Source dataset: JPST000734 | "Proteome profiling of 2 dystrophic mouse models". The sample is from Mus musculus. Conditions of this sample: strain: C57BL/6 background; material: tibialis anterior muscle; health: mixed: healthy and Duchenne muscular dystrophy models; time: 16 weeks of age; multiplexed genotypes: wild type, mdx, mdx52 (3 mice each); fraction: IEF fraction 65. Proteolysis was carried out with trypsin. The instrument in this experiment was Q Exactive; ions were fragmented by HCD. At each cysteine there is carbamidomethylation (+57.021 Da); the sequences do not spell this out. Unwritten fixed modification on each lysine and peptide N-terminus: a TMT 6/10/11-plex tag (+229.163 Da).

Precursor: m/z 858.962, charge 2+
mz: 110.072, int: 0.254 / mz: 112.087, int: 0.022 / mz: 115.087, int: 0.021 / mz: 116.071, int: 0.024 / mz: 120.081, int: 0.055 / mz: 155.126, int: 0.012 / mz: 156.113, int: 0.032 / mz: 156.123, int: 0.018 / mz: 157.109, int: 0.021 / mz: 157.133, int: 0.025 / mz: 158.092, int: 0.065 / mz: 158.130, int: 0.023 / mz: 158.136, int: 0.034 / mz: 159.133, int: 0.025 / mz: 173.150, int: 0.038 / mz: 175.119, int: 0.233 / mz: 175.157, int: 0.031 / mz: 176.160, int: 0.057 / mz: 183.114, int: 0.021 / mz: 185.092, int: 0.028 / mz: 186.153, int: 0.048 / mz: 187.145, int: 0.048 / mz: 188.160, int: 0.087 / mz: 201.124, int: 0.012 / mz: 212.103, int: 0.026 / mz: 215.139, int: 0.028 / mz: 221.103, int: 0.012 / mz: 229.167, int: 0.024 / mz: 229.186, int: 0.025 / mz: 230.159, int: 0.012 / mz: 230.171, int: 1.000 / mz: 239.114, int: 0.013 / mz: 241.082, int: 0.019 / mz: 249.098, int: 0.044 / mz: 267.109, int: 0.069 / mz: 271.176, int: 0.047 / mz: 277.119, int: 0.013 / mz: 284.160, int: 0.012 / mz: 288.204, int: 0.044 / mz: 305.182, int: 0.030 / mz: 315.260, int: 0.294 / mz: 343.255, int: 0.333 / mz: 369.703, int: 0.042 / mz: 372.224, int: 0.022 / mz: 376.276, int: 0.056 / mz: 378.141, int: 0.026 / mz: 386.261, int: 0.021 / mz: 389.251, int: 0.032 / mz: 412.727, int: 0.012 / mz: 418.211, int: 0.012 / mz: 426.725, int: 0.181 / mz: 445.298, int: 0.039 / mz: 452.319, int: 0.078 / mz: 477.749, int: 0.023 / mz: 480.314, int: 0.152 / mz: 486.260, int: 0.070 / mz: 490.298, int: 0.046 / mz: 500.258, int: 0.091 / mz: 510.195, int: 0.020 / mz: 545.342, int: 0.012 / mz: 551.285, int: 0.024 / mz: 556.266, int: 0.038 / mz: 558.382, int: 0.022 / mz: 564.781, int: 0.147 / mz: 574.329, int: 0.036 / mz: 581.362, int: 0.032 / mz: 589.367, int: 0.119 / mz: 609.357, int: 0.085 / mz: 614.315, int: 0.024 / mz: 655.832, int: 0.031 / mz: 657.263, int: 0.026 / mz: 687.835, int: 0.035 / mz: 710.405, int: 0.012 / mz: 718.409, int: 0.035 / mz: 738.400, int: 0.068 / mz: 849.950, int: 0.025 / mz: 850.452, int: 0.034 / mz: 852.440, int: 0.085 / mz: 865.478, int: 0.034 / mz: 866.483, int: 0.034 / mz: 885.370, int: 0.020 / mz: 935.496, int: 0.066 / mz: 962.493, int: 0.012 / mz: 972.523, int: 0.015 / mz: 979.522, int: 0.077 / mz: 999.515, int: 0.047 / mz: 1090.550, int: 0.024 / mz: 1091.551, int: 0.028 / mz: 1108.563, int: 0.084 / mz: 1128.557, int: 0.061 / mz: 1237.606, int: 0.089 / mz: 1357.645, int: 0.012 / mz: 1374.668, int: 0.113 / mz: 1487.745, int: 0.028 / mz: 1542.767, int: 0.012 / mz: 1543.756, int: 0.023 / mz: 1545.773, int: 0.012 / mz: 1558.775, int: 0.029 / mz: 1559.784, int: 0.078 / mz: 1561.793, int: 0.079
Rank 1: LHEENFEVTTLR - 0.99
Mods: only the fixed ones; Molecular formula: C73[13C]4H122N19[15N]O24; Bonds covered: 11 of 11; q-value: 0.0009; Protein: CCA tRNA nucleotidyltransferase 1, mitochondrial (Trnt1, Q8K1J6); Protein positions: 115-126; Protein's organism: Mus musculus; Precursor neutral mass: 1715.909 Da; Residues the ladder does not order: none
Peak identities: 110.072 -> imm H | 112.087 -> imm R-NH3 | 120.081 -> imm F | 157.109 -> y1-H2O | 158.092 -> y1-NH3 | 175.119 -> y1 | 183.114 -> internal-VT-H2O | 187.145 -> internal-TL-CO | 201.124 -> internal-VT | 215.139 -> internal-TL | 230.171 -> cleaved tag | 239.114 -> internal-HE-CO | 249.098 -> internal-HE-H2O | 267.109 -> internal-HE | 271.176 -> y2-NH3 | 277.119 -> internal-FE | 288.204 -> y2 | 315.260 -> a1 | 343.255 -> b1 | 372.224 -> y3-NH3 | 389.251 -> y3 | 452.319 -> a2 | 480.314 -> b2 | 490.298 -> y4 | 500.258 -> b6++ | 510.195 -> internal-HEEN | 556.266 -> b7-NH3++ | 564.781 -> b7++ | 581.362 -> a3 | 589.367 -> y5 | 609.357 -> b3 | 614.315 -> b8++ | 655.832 -> b9-H2O++ | 687.835 -> y11++ | 710.405 -> a4 | 718.409 -> y6 | 738.400 -> b4 | 849.950 -> p-H2O++ | 850.452 -> p-NH3++ | 852.440 -> b5 | 865.478 -> y7 | 866.483 -> y7 isotope | 962.493 -> y8-NH3 | 979.522 -> y8 | 999.515 -> b6 | 1090.550 -> y9-H2O | 1091.551 -> y9-H2O isotope | 1108.563 -> y9 | 1128.557 -> b7 | 1237.606 -> y10 | 1357.645 -> y11-NH3 | 1374.668 -> y11